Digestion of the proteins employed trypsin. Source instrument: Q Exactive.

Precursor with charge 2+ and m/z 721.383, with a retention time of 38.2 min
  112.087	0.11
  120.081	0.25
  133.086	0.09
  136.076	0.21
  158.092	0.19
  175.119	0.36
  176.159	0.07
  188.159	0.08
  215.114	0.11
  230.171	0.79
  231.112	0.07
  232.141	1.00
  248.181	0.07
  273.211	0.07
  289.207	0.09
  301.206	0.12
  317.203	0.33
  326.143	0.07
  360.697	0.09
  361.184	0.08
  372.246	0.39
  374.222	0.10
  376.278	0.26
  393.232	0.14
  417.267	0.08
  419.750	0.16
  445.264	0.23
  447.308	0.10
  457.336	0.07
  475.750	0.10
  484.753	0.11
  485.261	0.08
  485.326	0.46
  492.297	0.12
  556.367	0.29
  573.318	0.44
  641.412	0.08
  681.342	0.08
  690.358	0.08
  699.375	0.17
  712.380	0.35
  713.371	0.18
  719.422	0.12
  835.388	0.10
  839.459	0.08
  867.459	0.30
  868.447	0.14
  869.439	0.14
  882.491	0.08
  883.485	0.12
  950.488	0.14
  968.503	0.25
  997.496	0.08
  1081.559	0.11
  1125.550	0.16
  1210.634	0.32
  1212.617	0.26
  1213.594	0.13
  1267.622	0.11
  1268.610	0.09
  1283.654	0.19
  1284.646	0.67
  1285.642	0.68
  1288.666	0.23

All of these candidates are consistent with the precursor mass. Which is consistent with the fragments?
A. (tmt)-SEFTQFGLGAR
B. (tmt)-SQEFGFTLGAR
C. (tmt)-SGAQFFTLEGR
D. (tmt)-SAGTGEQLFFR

C.

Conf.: firm
Fragment assignments: y2 = 232.141, cleaved tag = 230.171, b4 = 573.318, y1 = 175.119, precursor-18(2+) = 712.380, b1 = 317.203, b9 = 1210.634, b6 = 867.459, b7 = 968.503, imm F = 120.081, b3 = 445.264, y1-17 = 158.092, y10 = 1125.550, y7 = 869.439, b7-18 = 950.488, imm R-17 = 112.087, y2-17 = 215.114, b2 = 374.222, a1 = 289.207, a6 = 839.459, y3 = 361.184, a3 = 417.267, y8 = 997.496